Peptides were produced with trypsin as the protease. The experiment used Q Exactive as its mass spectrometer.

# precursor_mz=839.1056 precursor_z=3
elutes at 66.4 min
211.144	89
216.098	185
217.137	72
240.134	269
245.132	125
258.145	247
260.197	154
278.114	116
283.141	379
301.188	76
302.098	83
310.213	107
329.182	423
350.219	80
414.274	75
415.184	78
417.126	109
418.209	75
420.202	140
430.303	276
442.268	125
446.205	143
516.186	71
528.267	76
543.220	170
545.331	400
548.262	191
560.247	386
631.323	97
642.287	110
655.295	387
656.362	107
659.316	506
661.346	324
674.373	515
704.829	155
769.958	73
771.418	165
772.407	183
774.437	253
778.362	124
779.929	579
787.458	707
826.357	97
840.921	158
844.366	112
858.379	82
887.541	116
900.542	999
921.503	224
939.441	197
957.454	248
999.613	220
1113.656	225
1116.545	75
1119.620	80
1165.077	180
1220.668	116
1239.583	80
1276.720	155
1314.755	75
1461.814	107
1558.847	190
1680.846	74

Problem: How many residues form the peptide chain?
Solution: A total of 24 residues.

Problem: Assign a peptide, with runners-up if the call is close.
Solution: GSLAIDDEGVPGQYNVLIEN[Deamidated]GILK, very strong

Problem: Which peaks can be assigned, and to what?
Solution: y2 at 260.197 | y4 at 430.303 | y5 at 545.331 | y6 at 674.373 | y7 at 787.458 | y8 at 900.542 | y9 at 999.613 | y10 at 1113.656 | y11 at 1276.720 | y14 at 1558.847 | y14^2 at 779.929 | b3 at 258.145 | b4 at 329.182 | b5 at 442.268 | b9 at 858.379 | b10 at 957.454 | b13 at 1239.583 | y6-H2O at 656.362 | y14-NH3^2 at 771.418 | b3-H2O at 240.134 | b10-H2O at 939.441 | a4 at 301.188 | a5 at 414.274 | internal YN at 278.114 | internal PGQ at 283.141 | internal DEG at 302.098 | internal AIDD at 415.184 | internal DDEG at 417.126 | internal PGQY at 446.205 | internal PGQYN at 560.247 | internal PGQYNV at 659.316